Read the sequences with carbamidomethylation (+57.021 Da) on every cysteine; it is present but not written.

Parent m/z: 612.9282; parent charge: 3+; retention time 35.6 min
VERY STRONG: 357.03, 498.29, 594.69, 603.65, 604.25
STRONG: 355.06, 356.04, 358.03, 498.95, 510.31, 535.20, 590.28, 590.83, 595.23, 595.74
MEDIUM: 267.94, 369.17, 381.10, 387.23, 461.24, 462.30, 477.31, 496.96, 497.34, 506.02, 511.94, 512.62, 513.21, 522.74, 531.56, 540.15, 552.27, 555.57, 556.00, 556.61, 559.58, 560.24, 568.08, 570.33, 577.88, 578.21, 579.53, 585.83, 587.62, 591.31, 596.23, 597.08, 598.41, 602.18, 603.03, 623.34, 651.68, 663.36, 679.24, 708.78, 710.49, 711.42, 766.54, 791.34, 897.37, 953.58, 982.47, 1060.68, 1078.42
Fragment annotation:
m/z 535.20: y4
m/z 570.33: y9²⁺
m/z 381.10: b4
m/z 531.56: b10²⁺
m/z 708.78: b13²⁺
m/z 766.54: b14²⁺
m/z 663.36: y5 or y11²⁺
Peptide matches:
1. VHSGMGETDM[+15.9949]LQNDMR (confidence 0.85)
Chemical formula: C71H117N23O28S3; Theoretical neutral mass: 1835.7601 Da; Cleavages seen: 6 of 15; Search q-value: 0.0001; Neutral mass: 1835.763 Da

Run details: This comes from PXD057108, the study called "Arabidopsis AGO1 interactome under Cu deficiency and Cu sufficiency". Species of origin: Arabidopsis thaliana. Digestion: trypsin. Instrument: Orbitrap Fusion (fragmentation by CID). Fragment tolerance: 0.5 m/z.